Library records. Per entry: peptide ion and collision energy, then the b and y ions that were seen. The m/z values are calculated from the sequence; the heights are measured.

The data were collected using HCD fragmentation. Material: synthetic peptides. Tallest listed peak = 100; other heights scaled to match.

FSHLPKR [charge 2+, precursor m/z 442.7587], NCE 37
Masse 175.119, Int. 54.4 y1;
Masse 325.708, Int. 24.8 y5(2+);
Masse 369.224, Int. 11.3 y6(2+);
Masse 372.167, Int. 19.3 b3;
Masse 400.267, Int. 100.0 y3;
Masse 513.351, Int. 61.3 y4;
Masse 650.410, Int. 19.2 y5

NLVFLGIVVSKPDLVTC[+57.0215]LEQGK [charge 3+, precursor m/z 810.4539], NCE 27
Masse 147.113, Int. 2.6 y1;
Masse 228.134, Int. 54.8 b2;
Masse 327.203, Int. 58.1 b3;
Masse 332.193, Int. 7.4 y3;
Masse 367.679, Int. 5.6 y6(2+);
Masse 474.271, Int. 15.7 b4;
Masse 587.355, Int. 6.6 b5;
Masse 644.377, Int. 7.8 b6;
Masse 694.366, Int. 9.6 y12(2+);
Masse 737.882, Int. 7.2 y13(2+);
Masse 757.461, Int. 6.2 b7;
Masse 787.416, Int. 16.2 y14(2+);
Masse 835.398, Int. 14.5 y7;
Masse 836.951, Int. 29.7 y15(2+);
Masse 893.493, Int. 17.5 y16(2+);
Masse 922.003, Int. 71.1 y17(2+);
Masse 934.466, Int. 5.8 y8;
Masse 978.545, Int. 39.3 y18(2+);
Masse 1047.550, Int. 7.2 y9;
Masse 1052.080, Int. 100.0 y19(2+);
Masse 1101.614, Int. 63.7 y20(2+);
Masse 1259.630, Int. 46.6 y11;
Masse 1387.725, Int. 7.8 y12;
Masse 1474.757, Int. 13.0 y13;
Masse 1573.825, Int. 7.9 y14

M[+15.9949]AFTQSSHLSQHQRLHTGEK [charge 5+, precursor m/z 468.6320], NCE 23
Masse 147.113, Int. 25.3 y1;
Masse 217.616, Int. 5.0 y4(2+);
Masse 219.080, Int. 27.8 b2;
Masse 276.155, Int. 5.4 y2;
Masse 366.148, Int. 6.0 b3;
Masse 369.200, Int. 4.7 y9(3+);
Masse 478.592, Int. 16.2 y12(3+);
Masse 484.767, Int. 32.3 y8(2+);
Masse 524.278, Int. 41.9 y13(3+);
Masse 553.289, Int. 39.6 y14(3+);
Masse 553.297, Int. 39.6 y9(2+);
Masse 582.299, Int. 89.3 y15(3+);
Masse 624.986, Int. 49.9 y16(3+);
Masse 658.668, Int. 100.0 y17(3+);
Masse 660.842, Int. 8.9 y11(2+);
Masse 707.691, Int. 8.6 y18(3+);
Masse 717.384, Int. 8.4 y12(2+);
Masse 872.945, Int. 7.4 y15(2+)

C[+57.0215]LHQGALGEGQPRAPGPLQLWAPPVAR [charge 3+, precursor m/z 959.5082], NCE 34
Masse 175.119, Int. 21.5 y1;
Masse 246.156, Int. 2.4 y2;
Masse 274.122, Int. 3.8 b2;
Masse 411.181, Int. 49.5 b3;
Masse 539.240, Int. 14.1 b4;
Masse 539.330, Int. 22.0 y5;
Masse 596.261, Int. 4.8 b5;
Masse 610.367, Int. 9.0 y6;
Masse 667.298, Int. 10.4 b6;
Masse 780.382, Int. 6.9 b7;
Masse 796.446, Int. 13.1 y7;
Masse 837.404, Int. 2.2 b8;
Masse 863.499, Int. 24.3 y16(2+);
Masse 909.531, Int. 4.8 y8;
Masse 956.039, Int. 23.4 y18(2+);
Masse 966.446, Int. 4.2 b9;
Masse 984.497, Int. 2.7 b19(2+);
Masse 1020.560, Int. 6.7 y19(2+);
Masse 1037.589, Int. 4.6 y9;
Masse 1049.071, Int. 34.8 y20(2+);
Masse 1105.613, Int. 20.1 y21(2+);
Masse 1141.132, Int. 13.5 y22(2+);
Masse 1169.643, Int. 100.0 y23(2+);
Masse 1233.672, Int. 57.5 y24(2+);
Masse 1302.201, Int. 13.3 y25(2+);
Masse 1401.800, Int. 9.7 y13;
Masse 1472.837, Int. 3.7 y14

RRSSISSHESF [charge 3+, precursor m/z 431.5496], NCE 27
Masse 166.086, Int. 49.2 y1;
Masse 253.118, Int. 32.2 y2;
Masse 387.714, Int. 10.7 b7(2+);
Masse 456.244, Int. 100.0 b8(2+);
Masse 520.765, Int. 61.2 b9(2+);
Masse 564.281, Int. 14.3 b10(2+)

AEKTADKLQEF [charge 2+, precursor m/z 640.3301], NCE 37
Masse 166.086, Int. 100.0 y1;
Masse 201.087, Int. 55.1 b2;
Masse 295.129, Int. 13.6 y2;
Masse 329.182, Int. 17.5 b3;
Masse 423.187, Int. 15.0 y3;
Masse 429.240, Int. 7.3 b8(2+);
Masse 430.230, Int. 45.8 b4;
Masse 493.269, Int. 12.7 b9(2+);
Masse 501.267, Int. 14.5 b5;
Masse 536.271, Int. 6.5 y4;
Masse 540.290, Int. 22.5 y9(2+);
Masse 616.294, Int. 38.6 b6;
Masse 664.366, Int. 27.3 y5;
Masse 744.389, Int. 18.1 b7;
Masse 779.393, Int. 24.7 y6;
Masse 850.430, Int. 36.4 y7;
Masse 857.473, Int. 14.7 b8;
Masse 951.478, Int. 51.1 y8;
Masse 985.531, Int. 11.4 b9;
Masse 1079.573, Int. 17.7 y9;
Masse 1114.574, Int. 3.5 b10

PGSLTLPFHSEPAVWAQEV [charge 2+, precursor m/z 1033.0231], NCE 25
Masse 247.129, Int. 4.7 y2;
Masse 355.198, Int. 5.7 b4;
Masse 375.187, Int. 18.0 y3;
Masse 446.225, Int. 17.6 y4;
Masse 569.329, Int. 22.5 b6;
Masse 632.304, Int. 46.2 y5;
Masse 717.375, Int. 16.2 b14(2+);
Masse 810.414, Int. 34.3 b15(2+);
Masse 845.933, Int. 39.9 b16(2+);
Masse 899.462, Int. 29.8 y8;
Masse 909.962, Int. 64.0 b17(2+);
Masse 950.509, Int. 8.1 b9;
Masse 974.484, Int. 100.0 b18(2+);
Masse 1166.584, Int. 33.3 b11;
Masse 1334.674, Int. 6.8 b13;
Masse 1433.742, Int. 54.2 b14;
Masse 1496.717, Int. 21.8 y13;
Masse 1619.822, Int. 25.0 b15

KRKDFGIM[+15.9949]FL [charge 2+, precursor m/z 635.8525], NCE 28
Masse 132.102, Int. 4.5 y1;
Masse 279.170, Int. 39.4 y2;
Masse 285.203, Int. 3.9 b2;
Masse 413.298, Int. 3.8 b3;
Masse 423.253, Int. 7.0 b7(2+);
Masse 426.206, Int. 17.1 y3;
Masse 496.771, Int. 100.0 b8(2+);
Masse 528.325, Int. 16.2 b4;
Masse 570.305, Int. 85.6 b9(2+);
Masse 675.394, Int. 7.8 b5;
Masse 732.415, Int. 7.5 b6;
Masse 743.380, Int. 5.7 y6;
Masse 845.499, Int. 36.2 b7;
Masse 986.502, Int. 4.3 y8;
Masse 992.535, Int. 24.0 b8

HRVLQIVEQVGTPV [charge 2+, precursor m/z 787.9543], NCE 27
Masse 215.139, Int. 100.0 y2;
Masse 294.167, Int. 2.5 b2;
Masse 316.187, Int. 6.5 y3;
Masse 373.208, Int. 2.0 y4;
Masse 423.769, Int. 2.5 b7(2+);
Masse 472.277, Int. 2.5 y5;
Masse 488.290, Int. 6.6 b8(2+);
Masse 506.320, Int. 2.4 b4;
Masse 552.320, Int. 35.6 b9(2+);
Masse 600.335, Int. 1.5 y6;
Masse 601.854, Int. 19.9 b10(2+);
Masse 630.365, Int. 23.7 b11(2+);
Masse 634.378, Int. 4.4 b5;
Masse 680.888, Int. 42.4 b12(2+);
Masse 729.415, Int. 3.9 b13(2+);
Masse 747.462, Int. 6.4 b6;
Masse 846.531, Int. 10.8 b7;
Masse 975.573, Int. 10.1 b8;
Masse 1103.632, Int. 10.1 b9;
Masse 1202.700, Int. 13.1 b10;
Masse 1259.722, Int. 7.5 b11;
Masse 1360.770, Int. 33.7 b12

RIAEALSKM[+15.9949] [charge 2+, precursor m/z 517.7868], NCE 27
Masse 166.053, Int. 100.0 y1;
Masse 294.148, Int. 21.9 y2;
Masse 341.230, Int. 2.4 b3;
Masse 371.216, Int. 2.9 b7(2+);
Masse 381.180, Int. 22.9 y3;
Masse 435.264, Int. 6.7 b8(2+);
Masse 470.272, Int. 10.6 b4;
Masse 494.264, Int. 4.2 y4;
Masse 541.309, Int. 13.7 b5;
Masse 565.301, Int. 7.5 y5;
Masse 654.393, Int. 78.2 b6;
Masse 741.425, Int. 87.3 b7;
Masse 765.381, Int. 2.0 y7;
Masse 869.520, Int. 73.4 b8;
Masse 878.465, Int. 3.0 y8

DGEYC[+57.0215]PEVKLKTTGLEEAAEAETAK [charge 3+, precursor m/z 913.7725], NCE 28
Masse 147.113, Int. 14.4 y1;
Masse 173.056, Int. 12.7 b2;
Masse 218.150, Int. 9.7 y2;
Masse 302.098, Int. 87.0 b3;
Masse 319.198, Int. 17.2 y3;
Masse 448.240, Int. 6.4 y4;
Masse 465.162, Int. 35.5 b4;
Masse 519.277, Int. 17.5 y5;
Masse 625.192, Int. 31.2 b5;
Masse 648.320, Int. 14.0 y6;
Masse 710.842, Int. 5.9 b12(2+);
Masse 710.844, Int. 5.9 y14(2+);
Masse 719.357, Int. 26.8 y7;
Masse 774.891, Int. 8.3 y15(2+);
Masse 790.394, Int. 28.1 y8;
Masse 831.433, Int. 8.1 y16(2+);
Masse 846.419, Int. 4.6 b15(2+);
Masse 895.481, Int. 19.4 y17(2+);
Masse 919.437, Int. 24.6 y9;
Masse 945.015, Int. 13.4 y18(2+);
Masse 950.356, Int. 7.0 b8;
Masse 975.462, Int. 5.6 b17(2+);
Masse 1009.536, Int. 4.3 y19(2+);
Masse 1010.980, Int. 4.1 b18(2+);
Masse 1048.479, Int. 28.6 y10;
Masse 1058.063, Int. 100.0 y20(2+);
Masse 1111.020, Int. 4.1 b20(2+);
Masse 1138.078, Int. 32.0 y21(2+);
Masse 1161.563, Int. 5.4 y11;
Masse 1191.535, Int. 5.5 b10;
Masse 1218.585, Int. 15.5 y12;
Masse 1219.610, Int. 19.3 y22(2+);
Masse 1319.630, Int. 8.2 b11;
Masse 1319.633, Int. 8.2 y13;
Masse 1420.678, Int. 8.2 b12;
Masse 1420.680, Int. 8.2 y14

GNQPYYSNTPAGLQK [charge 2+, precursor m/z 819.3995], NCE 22
Masse 147.113, Int. 4.3 y1;
Masse 172.072, Int. 9.4 b2;
Masse 275.171, Int. 8.9 y2;
Masse 300.130, Int. 36.0 b3;
Masse 388.255, Int. 1.6 y3;
Masse 397.183, Int. 3.9 b4;
Masse 445.277, Int. 6.5 y4;
Masse 516.314, Int. 0.6 y5;
Masse 560.246, Int. 5.1 b5;
Masse 613.367, Int. 28.8 y6;
Masse 621.312, Int. 0.8 y11(2+);
Masse 669.838, Int. 91.1 y12(2+);
Masse 714.414, Int. 10.3 y7;
Masse 723.310, Int. 14.2 b6;
Masse 733.867, Int. 28.2 y13(2+);
Masse 790.889, Int. 0.7 y14(2+);
Masse 828.457, Int. 10.2 y8;
Masse 915.489, Int. 36.6 y9;
Masse 924.385, Int. 1.8 b8;
Masse 1025.432, Int. 8.1 b9;
Masse 1078.553, Int. 22.3 y10;
Masse 1193.522, Int. 2.1 b11;
Masse 1241.616, Int. 9.9 y11;
Masse 1338.669, Int. 100.0 y12;
Masse 1363.628, Int. 3.9 b13;
Masse 1491.686, Int. 2.7 b14